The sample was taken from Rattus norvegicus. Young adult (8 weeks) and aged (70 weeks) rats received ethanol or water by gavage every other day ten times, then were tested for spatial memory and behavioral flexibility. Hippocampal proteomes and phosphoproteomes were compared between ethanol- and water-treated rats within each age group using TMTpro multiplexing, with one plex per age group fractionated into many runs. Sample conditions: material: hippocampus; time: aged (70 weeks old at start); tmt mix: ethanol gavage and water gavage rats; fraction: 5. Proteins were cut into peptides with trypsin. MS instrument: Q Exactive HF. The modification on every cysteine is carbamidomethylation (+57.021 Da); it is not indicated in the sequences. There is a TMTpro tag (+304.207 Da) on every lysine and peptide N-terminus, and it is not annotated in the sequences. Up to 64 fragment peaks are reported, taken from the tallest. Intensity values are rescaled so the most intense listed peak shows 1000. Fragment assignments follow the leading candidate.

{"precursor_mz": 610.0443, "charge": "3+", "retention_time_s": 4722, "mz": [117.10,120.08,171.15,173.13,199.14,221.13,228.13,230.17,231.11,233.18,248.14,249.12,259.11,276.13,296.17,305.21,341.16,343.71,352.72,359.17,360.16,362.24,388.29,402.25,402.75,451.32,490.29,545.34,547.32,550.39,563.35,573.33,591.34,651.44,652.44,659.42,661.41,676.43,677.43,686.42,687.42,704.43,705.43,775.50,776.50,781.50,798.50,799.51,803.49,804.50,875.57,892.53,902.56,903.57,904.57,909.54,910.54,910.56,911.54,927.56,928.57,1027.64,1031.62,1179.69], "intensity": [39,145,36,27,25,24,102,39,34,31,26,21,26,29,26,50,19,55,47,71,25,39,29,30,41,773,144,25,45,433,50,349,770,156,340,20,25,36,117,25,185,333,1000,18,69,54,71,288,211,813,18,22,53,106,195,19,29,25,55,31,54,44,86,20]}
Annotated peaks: 451.32 [y1], 550.39 [y2], 651.44 [y3], 798.50 [y4], 362.24 [b1], 490.29 [b2], 591.34 [b3], 704.43 [b4], 803.49 [b5], 902.56 [b6], 909.54 [y5-NH3], 661.41 [y9-NH3++], 573.33 [b3-H2O], 686.42 [b4-H2O], 563.35 [a3], 676.43 [a4], 775.50 [a5], 171.15 [int VV-CO], 199.14 [int VV], 221.13 [int FT-CO], 228.13 [int VQ], 231.11 [int FT-H2O], 248.14 [int QF-CO], 249.12 [int FT], 276.13 [int QF], 120.08 [imm. F], 305.21 [cleaved tag]
Assignment: GQTLVVQFTVK, probability 0.99
Calculated mass: 1827.1115 Da; Precursor error: -0.2 ppm; Intensity explained: 49%; Cleavages seen: 10 of 10; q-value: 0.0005; Taxon: Rattus norvegicus; Precursor neutral mass: 1827.111 Da